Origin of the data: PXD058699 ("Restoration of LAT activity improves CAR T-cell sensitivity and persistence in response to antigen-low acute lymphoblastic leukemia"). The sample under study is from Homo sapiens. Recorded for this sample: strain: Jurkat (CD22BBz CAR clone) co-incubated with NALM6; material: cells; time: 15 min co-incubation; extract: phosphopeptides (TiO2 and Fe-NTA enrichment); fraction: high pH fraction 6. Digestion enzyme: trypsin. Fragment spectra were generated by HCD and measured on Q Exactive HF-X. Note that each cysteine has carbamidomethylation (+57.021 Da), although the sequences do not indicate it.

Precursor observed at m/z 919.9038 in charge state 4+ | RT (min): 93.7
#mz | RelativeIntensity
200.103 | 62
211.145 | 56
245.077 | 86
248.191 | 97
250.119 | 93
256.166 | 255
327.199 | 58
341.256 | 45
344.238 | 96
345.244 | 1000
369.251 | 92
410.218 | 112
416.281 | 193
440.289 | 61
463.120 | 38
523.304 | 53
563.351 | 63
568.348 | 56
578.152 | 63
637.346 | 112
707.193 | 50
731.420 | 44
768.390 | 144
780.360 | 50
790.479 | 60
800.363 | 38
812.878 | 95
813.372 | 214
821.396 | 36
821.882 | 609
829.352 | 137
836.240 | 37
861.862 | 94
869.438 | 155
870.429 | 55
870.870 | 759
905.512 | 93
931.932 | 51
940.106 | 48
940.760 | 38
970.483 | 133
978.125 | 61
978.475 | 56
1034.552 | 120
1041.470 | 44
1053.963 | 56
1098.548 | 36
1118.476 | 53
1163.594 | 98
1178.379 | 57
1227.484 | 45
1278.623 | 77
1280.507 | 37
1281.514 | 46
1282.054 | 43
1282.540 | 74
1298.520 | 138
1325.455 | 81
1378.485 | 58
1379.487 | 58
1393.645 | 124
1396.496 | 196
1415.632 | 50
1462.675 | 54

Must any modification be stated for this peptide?
Affirmative: phosphorylation on T11, a SILAC label on K20 and a SILAC label on K34.

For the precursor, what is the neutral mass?
3675.586 Da, from (m/z − 1.00728) × 4.

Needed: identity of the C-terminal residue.
K, lysine.

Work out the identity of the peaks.
256.166 b3 | 341.256 a4 | 369.251 b4 | 410.218 y4 | 440.289 b5 | 523.304 y5 | 568.348 b6 | 637.346 y6 | 731.420 b7 | 768.390 y7 | 869.438 y8 | 931.932 y18(2+) | 970.483 y9 | 1053.963 y20(2+) | 1098.548 y11 | 1118.476 y21(2+) | 1281.514 b23-NH3(2+) | 1282.054 y24-H3PO4(2+) | 1415.632 y14

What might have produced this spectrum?
AALLAQYADVT(ph)DEEDEADEK(+4)DDSGATTMNIGSDK(+4)
Confidence: 85%
Lower-ranked matches: AALLAQY(ph)ADVTDEEDEADEK(+4)DDSGATTMNIGSDK(+4) - 10%
The doubt is over which residue is modified.